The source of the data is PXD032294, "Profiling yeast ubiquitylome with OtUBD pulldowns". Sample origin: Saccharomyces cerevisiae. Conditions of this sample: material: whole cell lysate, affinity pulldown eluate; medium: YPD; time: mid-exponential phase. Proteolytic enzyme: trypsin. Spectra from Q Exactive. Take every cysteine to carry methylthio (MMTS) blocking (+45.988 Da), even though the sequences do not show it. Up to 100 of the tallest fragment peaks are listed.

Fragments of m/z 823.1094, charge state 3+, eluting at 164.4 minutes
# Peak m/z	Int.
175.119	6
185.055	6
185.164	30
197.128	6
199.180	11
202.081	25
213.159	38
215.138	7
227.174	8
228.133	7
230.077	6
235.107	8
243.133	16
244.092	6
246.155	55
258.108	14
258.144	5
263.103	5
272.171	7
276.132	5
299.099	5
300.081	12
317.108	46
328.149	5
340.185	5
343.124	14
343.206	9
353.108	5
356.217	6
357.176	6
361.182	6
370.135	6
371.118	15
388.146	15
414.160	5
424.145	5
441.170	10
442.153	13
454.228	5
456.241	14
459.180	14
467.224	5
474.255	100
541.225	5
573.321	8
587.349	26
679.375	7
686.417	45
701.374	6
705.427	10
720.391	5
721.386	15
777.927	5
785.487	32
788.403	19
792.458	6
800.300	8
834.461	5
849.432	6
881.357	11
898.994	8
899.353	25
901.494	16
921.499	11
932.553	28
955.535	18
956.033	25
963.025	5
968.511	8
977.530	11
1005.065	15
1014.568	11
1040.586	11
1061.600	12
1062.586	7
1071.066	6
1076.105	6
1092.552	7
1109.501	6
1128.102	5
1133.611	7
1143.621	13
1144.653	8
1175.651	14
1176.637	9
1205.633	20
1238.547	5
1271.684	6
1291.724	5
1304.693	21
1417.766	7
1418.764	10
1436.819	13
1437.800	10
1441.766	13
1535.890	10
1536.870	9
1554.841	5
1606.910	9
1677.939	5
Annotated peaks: {"185.055": "b2-NH3", "202.081": "b2", "258.108": "internal DAA", "258.144": "y2-H2O", "299.099": "b3-H2O", "300.081": "b3-NH3", "317.108": "b3", "328.149": "internal PTE", "356.217": "internal LEI", "357.176": "internal DAAV", "370.135": "b4-H2O", "371.118": "b4-NH3", "388.146": "b4", "441.170": "b5-H2O", "442.153": "b5-NH3", "456.241": "y4-H2O", "459.180": "b5", "474.255": "y4", "541.225": "b6-NH3", "573.321": "y5", "679.375": "b13-H2O(2+)", "720.391": "y6", "721.386": "y12(2+)", "777.927": "y13(2+)", "834.461": "y14(2+)", "849.432": "y7", "898.994": "y15(2+)", "955.535": "y16(2+)", "956.033": "y16(2+) 13C", "977.530": "y8", "1005.065": "y17(2+)", "1040.586": "y18(2+)", "1076.105": "y19(2+)", "1092.552": "y9", "1133.611": "y20(2+)", "1205.633": "y10", "1304.693": "y11", "1441.766": "y12", "1554.841": "y13"}
Match: SNDAAVLEILHVLDKEFVPTEK, probability 99%
Calculated mass: 2466.3006 Da; Protein match: Transcription elongation factor S-II (DST1, P07273); Neutral mass: 2466.306 Da; Stretches of unproven order: S1-N2, P19-K22